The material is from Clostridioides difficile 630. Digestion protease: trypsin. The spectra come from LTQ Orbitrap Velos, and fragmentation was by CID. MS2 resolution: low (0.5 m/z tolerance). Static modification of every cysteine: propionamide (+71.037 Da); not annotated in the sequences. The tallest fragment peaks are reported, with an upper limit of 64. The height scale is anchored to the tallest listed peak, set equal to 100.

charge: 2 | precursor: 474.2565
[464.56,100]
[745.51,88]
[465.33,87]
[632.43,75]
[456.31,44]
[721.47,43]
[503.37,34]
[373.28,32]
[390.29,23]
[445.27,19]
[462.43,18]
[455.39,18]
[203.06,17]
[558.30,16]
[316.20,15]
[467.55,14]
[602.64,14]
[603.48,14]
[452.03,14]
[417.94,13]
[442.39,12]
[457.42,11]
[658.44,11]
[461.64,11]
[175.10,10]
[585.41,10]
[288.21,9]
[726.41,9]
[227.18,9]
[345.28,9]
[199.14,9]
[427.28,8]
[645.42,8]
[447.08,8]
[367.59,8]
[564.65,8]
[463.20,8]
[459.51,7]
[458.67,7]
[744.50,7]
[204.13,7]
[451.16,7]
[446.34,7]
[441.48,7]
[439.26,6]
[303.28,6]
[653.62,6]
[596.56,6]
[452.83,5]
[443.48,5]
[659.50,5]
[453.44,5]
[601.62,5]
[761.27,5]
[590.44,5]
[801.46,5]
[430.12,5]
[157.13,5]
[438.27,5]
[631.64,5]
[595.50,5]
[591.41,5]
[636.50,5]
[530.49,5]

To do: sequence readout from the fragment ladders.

The neutral mass of the precursor (m/z 474.2565, 2+) is 946.498 Da.

The y ladder begins at 19.018 (water plus a proton) and is read from the C-terminus:
y 303.28: +284.26 = a gap (could be F + H, or H + M(+15.99), or K/Q + R, in either order)
y 390.29: +87.01 = S
y 503.37: +113.08 = L/I
y 632.43: +129.06 = E
y 745.51: +113.08 = L/I
Delta (MH+ - last y): 202.00 = a gap (could be A + M, or D + S, or T + T, in either order)

b series, N-terminal end first, starting from the mass of a proton (1.007):
b2 203.06: +202.05 = a gap (could be A + M, or D + S, or T + T, in either order)
b3 316.20: +113.14 = L/I
b4 445.27: +129.07 = E
b5 558.30: +113.03 = L/I
b6 645.42: +87.12 = S
b7 744.50: +99.08 = V
b8 801.46: +56.96 = G
Step from the final b ion to the whole peptide (MH+ - H2O): 128.04 = K/Q

These steps get as far as (202.05 Da)LELSVG(K/Q), leaving the gaps open. L stands for leucine or isoleucine, which have the same mass.

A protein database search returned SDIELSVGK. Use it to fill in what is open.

The gap of 202.05 is SD, calculated 202.059.
Whole peptide: calculated 946.497 Da, measured 946.498.

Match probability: 0.99
Peak assignments:
175.10: a2
203.06: b2
288.21: a3
303.28: y3
316.20: b3
373.28: y7++
390.29: y4
427.28: b4-H2O
445.27: b4
446.34: b4 isotope
503.37: y5
558.30: b5
632.43: y6
645.42: b6
726.41: b7-H2O
744.50: b7
745.51: y7
801.46: b8